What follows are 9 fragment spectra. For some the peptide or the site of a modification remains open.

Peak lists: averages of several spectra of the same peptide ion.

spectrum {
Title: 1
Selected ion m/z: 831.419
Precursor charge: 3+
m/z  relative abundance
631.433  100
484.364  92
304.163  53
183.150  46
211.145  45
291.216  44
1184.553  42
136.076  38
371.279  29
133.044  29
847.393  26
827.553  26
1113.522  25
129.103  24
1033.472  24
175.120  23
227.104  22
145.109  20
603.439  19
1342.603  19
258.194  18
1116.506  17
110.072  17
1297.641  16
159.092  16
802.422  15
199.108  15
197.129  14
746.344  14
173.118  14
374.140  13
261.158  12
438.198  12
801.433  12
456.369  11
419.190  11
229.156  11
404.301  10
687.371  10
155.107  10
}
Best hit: (+144.10)-ILLFPVVC(+57.02)PEM(+15.99)WTNNVDER (confidence 98%)
PTMs: an iTRAQ 4-plex tag on the N-terminus, carbamidomethylation on C8 and oxidation on M11 | Explained intensity: 61% | Stretches of unproven order: P5-V6, V7-M11, N14-V16
Matched peaks:
mz,ion
175.120,y1
304.163,y2
419.190,y3
746.344,y6
847.393,y7
1033.472,y8
258.194,b1
371.279,b2
484.364,b3
631.433,b4
827.553,b6
1116.506,y9-CH4SO
1342.603,y11-CH4SO
456.369,a3
603.439,a4
197.129,int PV
199.108,int PE-CO
227.104,int PE
261.158,int LF
374.140,int PEM(+15.99)
133.044,imm(C(cam))
159.092,imm(W)
145.109,cleaved tag

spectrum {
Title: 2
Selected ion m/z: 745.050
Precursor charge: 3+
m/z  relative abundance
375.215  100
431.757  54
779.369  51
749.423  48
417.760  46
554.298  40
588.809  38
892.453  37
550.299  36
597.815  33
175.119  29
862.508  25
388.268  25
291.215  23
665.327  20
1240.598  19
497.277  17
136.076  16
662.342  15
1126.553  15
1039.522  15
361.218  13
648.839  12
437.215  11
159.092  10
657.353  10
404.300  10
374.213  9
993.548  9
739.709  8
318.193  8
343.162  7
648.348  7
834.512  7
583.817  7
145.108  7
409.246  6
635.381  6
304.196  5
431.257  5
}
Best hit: (+144.10)-K(+144.10)SMNIMNSFINDIFDR (confidence 99%)
PTMs: an iTRAQ 4-plex tag on the N-terminus and an iTRAQ 4-plex tag on K1 | Explained intensity: 75% | Stretches of unproven order: K1-M3, F14-D15
Matched peaks:
mz,ion
175.119,y1
437.215,y3
550.299,y4
665.327,y5
779.369,y6
892.453,y7
1039.522,y8
1126.553,y9
1240.598,y10
635.381,b3
318.193,b3(2+)
749.423,b4
375.215,b4(2+)
862.508,b5
431.757,b5(2+)
993.548,b6
497.277,b6(2+)
554.298,b7(2+)
597.815,b8(2+)
588.809,b8-H2O(2+)
662.342,b9-H2O(2+)
834.512,a5
343.162,int IND
145.108,cleaved tag

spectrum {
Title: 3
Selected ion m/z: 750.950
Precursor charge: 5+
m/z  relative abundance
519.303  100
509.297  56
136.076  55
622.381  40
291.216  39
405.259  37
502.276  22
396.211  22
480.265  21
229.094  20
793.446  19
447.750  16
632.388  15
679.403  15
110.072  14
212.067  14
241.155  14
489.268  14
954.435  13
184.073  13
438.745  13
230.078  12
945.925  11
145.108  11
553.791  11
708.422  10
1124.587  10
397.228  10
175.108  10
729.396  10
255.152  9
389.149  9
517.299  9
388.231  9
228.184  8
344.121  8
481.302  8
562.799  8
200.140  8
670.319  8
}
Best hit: (+144.10)-HNILGNTTEYNDNNVC(+57.02)DLYHNMNNNINNK(+144.10) (confidence 90%)
PTMs: an iTRAQ 4-plex tag on the N-terminus, carbamidomethylation on C16 and an iTRAQ 4-plex tag on K29 | Explained intensity: 85% | Stretches of unproven order: H1-N2, T8-E9, Y10-V15, C16-N25
Matched peaks:
mz,ion
291.216,y1
405.259,y2
519.303,y3
632.388,y4
954.435,y14(2+)
396.211,b2
509.297,b3
255.152,b3(2+)
622.381,b4
679.403,b5
793.446,b6
397.228,b6(2+)
447.750,b7(2+)
1124.587,b9
562.799,b9(2+)
388.231,y2-NH3
502.276,y3-NH3
670.319,y10-NH3(2+)
945.925,y14-NH3(2+)
438.745,b7-H2O(2+)
489.268,b8-H2O(2+)
553.791,b9-H2O(2+)
481.302,a3
229.094,int NN
230.078,int ND
344.121,int NDN
389.149,int C(+57.02)DL
110.072,imm(H)
136.076,imm(Y)
145.108,cleaved tag

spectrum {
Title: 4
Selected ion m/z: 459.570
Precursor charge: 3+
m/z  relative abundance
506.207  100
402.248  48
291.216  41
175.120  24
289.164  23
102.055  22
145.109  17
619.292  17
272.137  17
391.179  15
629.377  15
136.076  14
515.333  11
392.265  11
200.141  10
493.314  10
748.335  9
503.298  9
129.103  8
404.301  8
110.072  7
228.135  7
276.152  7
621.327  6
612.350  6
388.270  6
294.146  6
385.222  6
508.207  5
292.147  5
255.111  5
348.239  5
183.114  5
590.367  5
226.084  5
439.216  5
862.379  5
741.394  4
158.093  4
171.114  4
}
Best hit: (+144.10)-MDDIENIINR (confidence 99%)
PTMs: an iTRAQ 4-plex tag on the N-terminus | Explained intensity: 68% | Stretches of unproven order: none
Matched peaks:
mz,ion
175.120,y1
289.164,y2
402.248,y3
515.333,y4
629.377,y5
276.152,b1
391.179,b2
506.207,b3
619.292,b4
748.335,b5
862.379,b6
158.093,y1-NH3
272.137,y2-NH3
385.222,y3-NH3
612.350,y5-NH3
741.394,y6-NH3
200.141,int NI-CO
228.135,int NI
102.055,imm(E)
145.109,cleaved tag

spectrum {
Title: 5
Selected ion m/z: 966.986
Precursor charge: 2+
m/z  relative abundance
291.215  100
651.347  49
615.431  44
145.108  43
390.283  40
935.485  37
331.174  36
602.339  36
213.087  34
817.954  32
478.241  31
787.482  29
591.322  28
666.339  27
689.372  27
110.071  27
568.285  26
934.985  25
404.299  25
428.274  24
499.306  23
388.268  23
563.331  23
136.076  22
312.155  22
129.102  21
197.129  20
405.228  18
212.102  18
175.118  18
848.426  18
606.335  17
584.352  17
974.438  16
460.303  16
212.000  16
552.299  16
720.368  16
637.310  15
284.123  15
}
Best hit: (+144.10)-LM(+15.99)FNSPGFVEYVVDR (confidence 90%)
PTMs: an iTRAQ 4-plex tag on the N-terminus and oxidation on M2 | Explained intensity: 29% | Stretches of unproven order: L1-M2, S5-E10, Y11-D14
Matched peaks:
mz,ion
175.118,y1
651.347,y5
405.228,b2
552.299,b3
666.339,b4
602.339,b4-CH4SO
689.372,b5-CH4SO
934.985,parent-CH4SO(2+)
136.076,imm(Y)
145.108,cleaved tag
935.485,parent-CH4SO(2+) iso1

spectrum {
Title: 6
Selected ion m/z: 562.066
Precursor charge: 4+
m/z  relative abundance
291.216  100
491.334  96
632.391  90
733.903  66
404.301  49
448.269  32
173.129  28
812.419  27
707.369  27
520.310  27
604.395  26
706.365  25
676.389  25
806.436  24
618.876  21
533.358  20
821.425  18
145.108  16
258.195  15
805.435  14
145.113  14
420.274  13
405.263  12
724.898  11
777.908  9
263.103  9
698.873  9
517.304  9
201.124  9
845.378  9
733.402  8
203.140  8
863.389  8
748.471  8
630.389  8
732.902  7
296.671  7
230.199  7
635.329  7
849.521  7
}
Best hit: (+144.10)-IFNLFDDDK(+144.10)TGSISLK(+144.10) (confidence 99%)
PTMs: an iTRAQ 4-plex tag on the N-terminus, an iTRAQ 4-plex tag on K9 and an iTRAQ 4-plex tag on K16 | Explained intensity: 71% | Stretches of unproven order: N3-L4, D8-K9
Matched peaks:
mz,ion
291.216,y1
404.301,y2
491.334,y3
748.471,y6
849.521,y7
618.876,y9(2+)
676.389,y10(2+)
733.903,y11(2+)
258.195,b1
405.263,b2
632.391,b4
698.873,b9(2+)
777.908,b11(2+)
821.425,b12(2+)
724.898,y11-H2O(2+)
812.419,b12-H2O(2+)
230.199,a1
604.395,a4
173.129,int SI-CO
201.124,int SI
263.103,int FD
145.108,cleaved tag

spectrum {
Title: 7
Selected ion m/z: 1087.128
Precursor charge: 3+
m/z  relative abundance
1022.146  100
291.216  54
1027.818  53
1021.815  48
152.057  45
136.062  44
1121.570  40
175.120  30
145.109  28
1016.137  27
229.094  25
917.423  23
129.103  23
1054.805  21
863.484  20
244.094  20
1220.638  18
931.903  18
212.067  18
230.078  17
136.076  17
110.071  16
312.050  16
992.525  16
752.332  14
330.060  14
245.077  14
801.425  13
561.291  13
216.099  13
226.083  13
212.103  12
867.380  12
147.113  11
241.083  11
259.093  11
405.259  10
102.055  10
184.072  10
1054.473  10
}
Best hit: (+144.10)-LEEERS(+79.97)NTC(+57.02)EET(+79.97)EQVEETSNNK(+144.10)R (confidence 55%); alternatively (+144.10)-LEEERSNT(+79.97)C(+57.02)EET(+79.97)EQVEETSNNK(+144.10)R (confidence 20%); alternatively (+144.10)-LEEERS(+79.97)NT(+79.97)C(+57.02)EETEQVEETSNNK(+144.10)R (confidence 10%)
These differ only in where the modification sits.
Matched peaks, taking the likeliest candidate:
mz,ion
175.120,y1
863.484,y6
992.525,y7
1121.570,y8
561.291,y8(2+)
1220.638,y9
801.425,b5
752.332,b11-H3PO4(2+)
1054.473,parent-H3PO4(3+)
102.055,imm(E)
145.109,cleaved tag
1054.805,parent-H3PO4(3+) iso1

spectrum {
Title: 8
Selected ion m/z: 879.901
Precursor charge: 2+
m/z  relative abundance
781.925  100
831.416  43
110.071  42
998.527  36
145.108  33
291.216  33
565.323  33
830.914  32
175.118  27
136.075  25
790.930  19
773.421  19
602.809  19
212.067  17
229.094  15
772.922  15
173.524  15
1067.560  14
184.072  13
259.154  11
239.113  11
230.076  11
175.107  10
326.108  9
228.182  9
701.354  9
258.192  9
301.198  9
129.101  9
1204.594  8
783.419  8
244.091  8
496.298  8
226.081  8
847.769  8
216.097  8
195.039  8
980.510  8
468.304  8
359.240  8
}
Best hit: (+144.10)-ITHS(+79.97)PTVS(+79.97)QVTER (confidence 60%); alternatively (+144.10)-ITHS(+79.97)PTVSQVT(+79.97)ER (confidence 30%)
These differ only in where the modification sits.
Matched peaks, taking the likeliest candidate:
mz,ion
175.118,y1
258.192,b1
359.240,b2
496.298,b3
701.354,y6-H3PO4
998.527,y9-H3PO4
565.323,b4-H3PO4
468.304,a3
830.914,parent-H3PO4(2+)
110.071,imm(H)
145.108,cleaved tag
831.416,parent-H3PO4(2+) iso1

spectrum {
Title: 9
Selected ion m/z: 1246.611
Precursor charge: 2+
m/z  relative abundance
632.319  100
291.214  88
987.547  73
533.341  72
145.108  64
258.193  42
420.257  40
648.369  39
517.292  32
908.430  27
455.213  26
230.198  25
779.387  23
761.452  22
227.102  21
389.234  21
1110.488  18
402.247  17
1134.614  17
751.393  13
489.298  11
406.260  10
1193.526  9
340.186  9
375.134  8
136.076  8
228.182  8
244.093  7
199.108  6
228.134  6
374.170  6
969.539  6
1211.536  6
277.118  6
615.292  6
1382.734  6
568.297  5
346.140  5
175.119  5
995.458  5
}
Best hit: (+144.10)-IMQDFESDTFFPEIDLEK(+144.10) (confidence 99%)
PTMs: an iTRAQ 4-plex tag on the N-terminus and an iTRAQ 4-plex tag on K18 | Explained intensity: 95% | Stretches of unproven order: P12-E13
Matched peaks:
mz,ion
291.214,y1
420.257,y2
533.341,y3
648.369,y4
761.452,y5
987.547,y7
1134.614,y8
1382.734,y10
258.193,b1
389.234,b2
517.292,b3
632.319,b4
779.387,b5
908.430,b6
995.458,b7
1110.488,b8
1211.536,b9
402.247,y2-H2O
969.539,y7-H2O
615.292,b4-NH3
1193.526,b9-H2O
230.198,a1
489.298,a3
751.393,a5
199.108,int PE-CO
227.102,int PE
244.093,int QD
277.118,int FE
340.186,int PEI
374.170,int FPE
375.134,int MQD
455.213,int PEID
568.297,int PEIDL
145.108,cleaved tag

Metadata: Species: Plasmodium falciparum. Ion dissociation was performed by HCD.